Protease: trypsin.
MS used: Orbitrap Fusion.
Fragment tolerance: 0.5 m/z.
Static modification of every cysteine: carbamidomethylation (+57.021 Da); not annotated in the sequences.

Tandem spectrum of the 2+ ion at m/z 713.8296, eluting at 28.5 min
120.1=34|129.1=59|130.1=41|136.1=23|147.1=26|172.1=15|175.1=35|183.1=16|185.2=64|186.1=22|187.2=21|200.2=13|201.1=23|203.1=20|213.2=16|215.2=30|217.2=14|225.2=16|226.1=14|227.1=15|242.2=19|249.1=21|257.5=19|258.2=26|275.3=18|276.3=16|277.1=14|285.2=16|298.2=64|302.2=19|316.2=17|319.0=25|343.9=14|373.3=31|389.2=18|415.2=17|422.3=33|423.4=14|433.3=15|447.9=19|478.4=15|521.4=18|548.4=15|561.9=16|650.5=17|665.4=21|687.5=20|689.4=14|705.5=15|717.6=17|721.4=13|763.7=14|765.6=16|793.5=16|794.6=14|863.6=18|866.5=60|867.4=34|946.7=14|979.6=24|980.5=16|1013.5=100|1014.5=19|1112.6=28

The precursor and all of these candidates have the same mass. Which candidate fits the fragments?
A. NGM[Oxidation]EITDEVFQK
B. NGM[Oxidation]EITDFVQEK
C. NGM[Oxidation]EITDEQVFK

Answer: A
Matches (b and y ions) = 12 for A, 10 for B and 10 for C.

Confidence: very strong
Labelled peaks:
immonium F 120.1
y1-H2O 129.1
y1 147.1
b2 172.1
y2-NH3 258.2
y2 275.3
b3-NH3 302.2
b3 319.0
y3 422.3
y4 521.4
y5 650.5
y6 765.6
y7 866.5
y7 isotope 867.4
y8 979.6
y8 isotope 980.5